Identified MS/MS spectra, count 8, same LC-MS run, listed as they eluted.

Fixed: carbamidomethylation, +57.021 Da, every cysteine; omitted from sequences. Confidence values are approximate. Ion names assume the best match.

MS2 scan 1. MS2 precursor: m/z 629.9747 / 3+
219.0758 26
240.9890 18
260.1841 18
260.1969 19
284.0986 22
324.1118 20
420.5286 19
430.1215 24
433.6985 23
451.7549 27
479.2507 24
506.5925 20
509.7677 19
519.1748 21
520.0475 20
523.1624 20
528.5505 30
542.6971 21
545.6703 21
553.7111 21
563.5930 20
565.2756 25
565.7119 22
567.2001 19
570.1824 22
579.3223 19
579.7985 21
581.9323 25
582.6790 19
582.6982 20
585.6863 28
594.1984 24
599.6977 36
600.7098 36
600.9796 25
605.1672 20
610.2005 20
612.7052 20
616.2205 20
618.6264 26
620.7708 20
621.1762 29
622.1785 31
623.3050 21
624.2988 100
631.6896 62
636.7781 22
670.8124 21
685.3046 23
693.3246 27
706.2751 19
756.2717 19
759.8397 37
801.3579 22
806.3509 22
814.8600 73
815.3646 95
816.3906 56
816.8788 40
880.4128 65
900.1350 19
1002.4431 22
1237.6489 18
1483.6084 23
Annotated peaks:
  260.1969 y2
  759.8397 y12++
  816.3906 y13++
  880.4128 y14++
  636.7781 b10++
  693.3246 b11++
  814.8600 b13++
  806.3509 b13-NH3++
  624.2988 precursor-NH3+++
  815.3646 b13++ iso1
Top candidate: KQIEEDEDREIQDIK (prob. 90%)
Mods: none | Neutral mass: 1886.902 Da | Stretches of unproven order: E4-E10, Q12-D13, I14-K15

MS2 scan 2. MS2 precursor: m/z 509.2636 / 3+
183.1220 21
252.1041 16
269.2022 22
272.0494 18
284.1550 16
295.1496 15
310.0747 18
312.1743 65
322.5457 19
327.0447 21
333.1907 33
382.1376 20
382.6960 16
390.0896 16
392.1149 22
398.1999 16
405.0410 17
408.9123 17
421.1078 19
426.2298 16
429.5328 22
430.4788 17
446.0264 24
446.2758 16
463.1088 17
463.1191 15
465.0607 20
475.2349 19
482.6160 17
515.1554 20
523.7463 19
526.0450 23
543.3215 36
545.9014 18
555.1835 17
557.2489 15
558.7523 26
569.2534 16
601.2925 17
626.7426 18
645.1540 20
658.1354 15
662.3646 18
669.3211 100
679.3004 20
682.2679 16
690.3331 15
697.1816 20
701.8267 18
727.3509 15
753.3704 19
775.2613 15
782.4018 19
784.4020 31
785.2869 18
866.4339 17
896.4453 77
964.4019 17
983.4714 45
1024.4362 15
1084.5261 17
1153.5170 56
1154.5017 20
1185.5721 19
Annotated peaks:
  312.1743 y2
  669.3211 y5
  782.4018 y6
  896.4453 y7
  983.4714 y8
  1084.5261 y9
  1185.5721 y10
  295.1496 y2-NH3
  382.6960 y6-H2O++
  727.3509 b7-NH3
Top candidate: LNITTSNLIEDHR (prob. 99%)
Mods: none | Neutral mass: 1524.769 Da | Stretches of unproven order: L1-I3, I9-D11, H12-R13

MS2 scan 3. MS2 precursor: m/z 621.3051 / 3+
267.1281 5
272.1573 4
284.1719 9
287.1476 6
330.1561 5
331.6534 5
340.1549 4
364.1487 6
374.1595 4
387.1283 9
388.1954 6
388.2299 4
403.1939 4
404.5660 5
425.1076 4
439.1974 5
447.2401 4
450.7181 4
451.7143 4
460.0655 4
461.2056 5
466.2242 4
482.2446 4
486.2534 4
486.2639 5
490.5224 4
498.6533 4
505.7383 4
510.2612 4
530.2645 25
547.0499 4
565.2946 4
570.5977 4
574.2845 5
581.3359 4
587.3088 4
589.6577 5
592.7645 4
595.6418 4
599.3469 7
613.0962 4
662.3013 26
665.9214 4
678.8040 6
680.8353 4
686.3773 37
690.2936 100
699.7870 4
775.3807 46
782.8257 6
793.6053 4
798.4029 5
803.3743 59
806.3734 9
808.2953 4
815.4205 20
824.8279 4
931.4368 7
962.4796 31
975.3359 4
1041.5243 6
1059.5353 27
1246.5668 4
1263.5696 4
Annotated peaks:
  284.1719 y2
  486.2639 y4
  599.3469 y5
  686.3773 y6
  815.4205 y7
  962.4796 y8
  1059.5353 y9
  530.2645 y9++
  690.2936 b5
  803.3743 b6
  450.7181 b7++
  1263.5696 b10
  581.3359 y5-H2O
  798.4029 y7-NH3
  1041.5243 y9-H2O
  287.1476 b2-NH3
  1246.5668 b10-NH3
  662.3013 a5
  775.3807 a6
  364.1487 internal FES
  387.1283 internal PCE
  574.2845 internal PFESL
Top candidate: FRPCEIPFESLTTHK (prob. 99%)
Mods: only the fixed ones | Neutral mass: 1860.893 Da | Stretches of unproven order: F1-E5, H14-K15

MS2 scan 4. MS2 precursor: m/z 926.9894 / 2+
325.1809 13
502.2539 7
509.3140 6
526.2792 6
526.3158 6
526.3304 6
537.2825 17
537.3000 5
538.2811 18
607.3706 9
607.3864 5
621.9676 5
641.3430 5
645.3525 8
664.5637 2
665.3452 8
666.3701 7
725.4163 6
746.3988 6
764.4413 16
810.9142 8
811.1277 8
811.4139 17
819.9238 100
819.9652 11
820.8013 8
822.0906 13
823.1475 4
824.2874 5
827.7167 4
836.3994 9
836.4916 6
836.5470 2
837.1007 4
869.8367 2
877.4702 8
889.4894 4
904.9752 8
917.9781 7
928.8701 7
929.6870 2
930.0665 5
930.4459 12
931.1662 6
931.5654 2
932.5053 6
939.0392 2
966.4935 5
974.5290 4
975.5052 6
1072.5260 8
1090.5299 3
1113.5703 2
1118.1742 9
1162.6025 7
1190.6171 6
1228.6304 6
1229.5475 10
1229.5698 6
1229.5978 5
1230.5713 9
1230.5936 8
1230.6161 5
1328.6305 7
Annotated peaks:
  537.2825 y4
  764.4413 y6
  966.4935 y8
  1113.5703 y9
  1228.6304 y10
  819.9238 y14++
  526.3304 b5
  974.5290 b9
  810.9142 y14-H2O++
  811.4139 y14-NH3++
  607.3864 b6-H2O
  917.9781 precursor-H2O++
  526.2792 internal PTLVD
Top candidate: TIPTLVDFSDVKPQHR (prob. 99%)
Mods: none | Neutral mass: 1851.964 Da | Stretches of unproven order: T1-I2, P3-L5, V11-K12, P13-R16

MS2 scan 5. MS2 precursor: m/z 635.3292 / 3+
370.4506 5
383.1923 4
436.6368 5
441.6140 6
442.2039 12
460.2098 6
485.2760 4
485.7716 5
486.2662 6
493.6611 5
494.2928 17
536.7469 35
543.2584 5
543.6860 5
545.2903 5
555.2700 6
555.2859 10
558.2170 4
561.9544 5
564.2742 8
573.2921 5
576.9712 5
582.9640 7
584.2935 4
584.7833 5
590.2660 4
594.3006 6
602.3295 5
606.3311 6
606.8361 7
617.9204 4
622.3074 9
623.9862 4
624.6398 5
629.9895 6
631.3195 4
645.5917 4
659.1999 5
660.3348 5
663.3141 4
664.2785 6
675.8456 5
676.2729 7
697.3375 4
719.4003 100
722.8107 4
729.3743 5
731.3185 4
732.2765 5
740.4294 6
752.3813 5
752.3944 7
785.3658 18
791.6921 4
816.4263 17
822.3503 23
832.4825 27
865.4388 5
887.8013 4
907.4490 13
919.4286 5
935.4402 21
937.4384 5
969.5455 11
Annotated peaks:
  494.2928 y4
  719.4003 y6
  832.4825 y7
  969.5455 y8
  485.2760 y8++
  606.3311 y10++
  752.3944 y12++
  816.4263 y13++
  564.2742 b5
  822.3503 b7
  935.4402 b8
  536.7469 b9++
  584.2935 b10-H2O++
  584.7833 b10-NH3++
  697.3375 b12-NH3++
  907.4490 a8
  486.2662 internal LPQF
  606.8361 y10++ iso1
Top candidate: SANKYEEIHLPQFSLK (prob. 99%)
Mods: none | Neutral mass: 1902.966 Da | Stretches of unproven order: S1-N3, P11-Q12, F13-K16

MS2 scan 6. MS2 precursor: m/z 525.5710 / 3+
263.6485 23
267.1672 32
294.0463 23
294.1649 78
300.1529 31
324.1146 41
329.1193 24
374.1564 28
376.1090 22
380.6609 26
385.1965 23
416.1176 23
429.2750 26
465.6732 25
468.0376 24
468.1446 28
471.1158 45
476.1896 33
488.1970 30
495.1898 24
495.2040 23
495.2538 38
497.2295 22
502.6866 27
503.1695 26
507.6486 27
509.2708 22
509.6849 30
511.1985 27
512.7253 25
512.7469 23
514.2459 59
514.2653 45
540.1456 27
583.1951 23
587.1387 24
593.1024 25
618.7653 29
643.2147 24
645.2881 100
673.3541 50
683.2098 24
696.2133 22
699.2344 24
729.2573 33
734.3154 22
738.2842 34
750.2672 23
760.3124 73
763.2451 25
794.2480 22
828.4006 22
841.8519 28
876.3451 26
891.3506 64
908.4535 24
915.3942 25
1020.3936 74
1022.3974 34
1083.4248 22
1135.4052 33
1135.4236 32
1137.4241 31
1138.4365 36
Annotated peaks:
  514.2459 y4
  645.2881 y5
  760.3124 y6
  380.6609 y6++
  891.3506 y7
  1020.3936 y8
  1135.4236 y9
Top candidate: NILVDEMDMMHAR (prob. 99%)
Mods: none | Neutral mass: 1573.691 Da | Stretches of unproven order: N1-V4, M10-R13

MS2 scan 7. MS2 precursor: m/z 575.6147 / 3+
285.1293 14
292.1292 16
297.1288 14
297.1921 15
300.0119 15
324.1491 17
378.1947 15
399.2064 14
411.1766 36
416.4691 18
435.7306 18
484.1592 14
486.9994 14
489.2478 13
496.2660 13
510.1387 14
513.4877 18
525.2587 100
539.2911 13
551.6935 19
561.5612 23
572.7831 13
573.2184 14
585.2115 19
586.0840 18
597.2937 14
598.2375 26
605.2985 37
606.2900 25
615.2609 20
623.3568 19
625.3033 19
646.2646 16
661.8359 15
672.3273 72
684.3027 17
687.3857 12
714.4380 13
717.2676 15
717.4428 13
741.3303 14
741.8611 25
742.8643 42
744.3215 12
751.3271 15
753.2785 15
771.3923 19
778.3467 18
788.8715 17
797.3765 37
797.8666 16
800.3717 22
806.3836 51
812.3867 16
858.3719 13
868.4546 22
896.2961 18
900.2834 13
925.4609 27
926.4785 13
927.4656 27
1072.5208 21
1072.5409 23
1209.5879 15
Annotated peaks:
  378.1947 y4
  525.2587 y5
  672.3273 y6
  771.3923 y7
  868.4546 y8
  925.4609 y9
  1072.5409 y10
  1209.5879 y11
  605.2985 y11++
  661.8359 y12++
  741.8611 y13++
  806.3836 y14++
  800.3717 b6
  797.3765 y14-H2O++
  797.8666 y14-NH3++
  411.1766 internal CIH
Top candidate: LECIHFGPVFFGSSK (prob. 99%)
Mods: only the fixed ones | Neutral mass: 1723.822 Da | Stretches of unproven order: G12-K15

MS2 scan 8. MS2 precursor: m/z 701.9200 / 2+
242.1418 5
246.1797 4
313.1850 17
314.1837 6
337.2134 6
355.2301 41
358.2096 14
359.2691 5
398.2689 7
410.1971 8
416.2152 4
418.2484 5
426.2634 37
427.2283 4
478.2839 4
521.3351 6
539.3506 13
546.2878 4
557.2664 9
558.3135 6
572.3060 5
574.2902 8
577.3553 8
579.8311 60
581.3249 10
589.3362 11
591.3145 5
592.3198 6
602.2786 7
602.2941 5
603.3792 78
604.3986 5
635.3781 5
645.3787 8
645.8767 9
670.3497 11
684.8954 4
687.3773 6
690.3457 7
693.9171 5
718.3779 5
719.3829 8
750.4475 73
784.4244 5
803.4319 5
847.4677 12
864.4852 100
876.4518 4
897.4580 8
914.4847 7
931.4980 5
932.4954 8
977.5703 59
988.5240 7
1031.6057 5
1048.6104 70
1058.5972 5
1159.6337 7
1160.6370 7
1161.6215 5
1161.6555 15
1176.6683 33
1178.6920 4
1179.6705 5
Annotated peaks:
  246.1797 y2
  603.3792 y5
  750.4475 y6
  864.4852 y7
  977.5703 y8
  1048.6104 y9
  1176.6683 y10
  645.3787 y11++
  355.2301 b3
  426.2634 b4
  539.3506 b5
  847.4677 y7-NH3
  1159.6337 y10-NH3
  521.3351 b5-H2O
  635.3781 b6-H2O
  313.1850 internal LQA
  358.2096 internal PFL
  427.2283 internal QAIN
  645.8767 y11++ iso1
  1160.6370 y10-NH3 iso1
Top candidate: ILQAINFPFLVK (prob. 99%)
Mods: none | Neutral mass: 1401.825 Da | Stretches of unproven order: P8-L10, V11-K12

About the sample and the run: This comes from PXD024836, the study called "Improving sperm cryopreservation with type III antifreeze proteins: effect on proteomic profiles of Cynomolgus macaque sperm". The sample: organism: Macaca fascicularis; material: sperm. Protein digestion was performed with trypsin. MS used: timsTOF Pro.